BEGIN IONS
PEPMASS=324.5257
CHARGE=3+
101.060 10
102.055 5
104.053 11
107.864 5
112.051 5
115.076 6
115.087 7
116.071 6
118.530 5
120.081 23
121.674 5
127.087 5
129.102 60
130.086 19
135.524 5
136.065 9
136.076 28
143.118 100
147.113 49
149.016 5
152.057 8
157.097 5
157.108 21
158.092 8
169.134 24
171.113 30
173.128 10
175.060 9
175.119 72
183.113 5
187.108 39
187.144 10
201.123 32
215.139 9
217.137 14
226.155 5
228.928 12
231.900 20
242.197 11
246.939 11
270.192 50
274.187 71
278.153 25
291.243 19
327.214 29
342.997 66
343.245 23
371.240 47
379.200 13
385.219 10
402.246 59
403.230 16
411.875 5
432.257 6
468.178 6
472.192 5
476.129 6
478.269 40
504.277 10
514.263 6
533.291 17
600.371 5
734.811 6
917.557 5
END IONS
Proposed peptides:
1. RLTPTEVR - 99%
Elemental formula: C41H74N14O13
Theoretical neutral mass: 970.5560 Da
Precursor error: -0.7 ppm
Explained intensity: 28%
Bond coverage: 6 of 7
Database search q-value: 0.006
Species: Mus musculus
Precursor neutral mass: 970.555 Da
Peaks accounted for: y1 = 175.12, y2 = 274.19, y3 = 403.23, y4 = 504.28, b2 = 270.19, b3 = 371.24, y1-H2O = 157.11, y1-NH3 = 158.09, y3-H2O = 385.22, b2-NH3++ = 127.09, a2 = 242.20, a3 = 343.25, Imm-E = 102.06

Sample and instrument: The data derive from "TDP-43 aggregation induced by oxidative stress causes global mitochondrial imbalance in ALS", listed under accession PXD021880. Taxon: Mus musculus. The protease used was trypsin. Measurements were performed with Q Exactive HF as the instrument. The software merged each recognised isotope cluster into one peak at charge 1.